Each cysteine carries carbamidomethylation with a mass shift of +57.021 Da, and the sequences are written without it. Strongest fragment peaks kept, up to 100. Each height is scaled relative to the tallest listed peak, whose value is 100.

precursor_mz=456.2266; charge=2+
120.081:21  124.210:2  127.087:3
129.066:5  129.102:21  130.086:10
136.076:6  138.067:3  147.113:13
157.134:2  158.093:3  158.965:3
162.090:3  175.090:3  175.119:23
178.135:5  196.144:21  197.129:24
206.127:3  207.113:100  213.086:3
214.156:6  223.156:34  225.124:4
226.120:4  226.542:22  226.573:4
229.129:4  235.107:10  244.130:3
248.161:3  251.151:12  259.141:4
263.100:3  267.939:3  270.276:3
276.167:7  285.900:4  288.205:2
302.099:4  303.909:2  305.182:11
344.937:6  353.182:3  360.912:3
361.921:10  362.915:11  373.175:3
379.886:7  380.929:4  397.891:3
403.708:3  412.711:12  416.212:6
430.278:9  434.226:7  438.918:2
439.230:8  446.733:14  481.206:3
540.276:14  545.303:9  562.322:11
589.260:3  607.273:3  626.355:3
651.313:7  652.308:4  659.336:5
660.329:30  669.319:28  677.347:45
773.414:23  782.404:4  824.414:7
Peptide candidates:
1) SFDKEGTK (confidence 99%)
PTMs: none
Molecular formula: C39H62N10O15
Monoisotopic mass: 910.4396 Da
Mass error: -1.1 ppm
Share of listed intensity explained: 40%
Specificity: one end was not made by the enzyme
Fragment matches: {"147.11": "y1", "248.16": "y2", "305.18": "y3", "434.23": "y4", "562.32": "y5", "677.35": "y6", "824.41": "y7", "412.71": "y7^2+", "235.11": "b2", "607.27": "b5", "129.10": "y1-18", "130.09": "y1-17", "416.21": "y4-18", "659.34": "y6-18", "403.71": "y7-18^2+", "589.26": "b5-18", "207.11": "a2", "244.13": "int. DK", "263.10": "int. FD", "120.08": "imm. F"}

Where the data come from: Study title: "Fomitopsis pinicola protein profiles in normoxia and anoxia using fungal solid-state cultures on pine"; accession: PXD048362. The sample was prepared from Fomitopsis pinicola. Digestion of the proteins employed trypsin. Spectrometer: Orbitrap Exploris 480.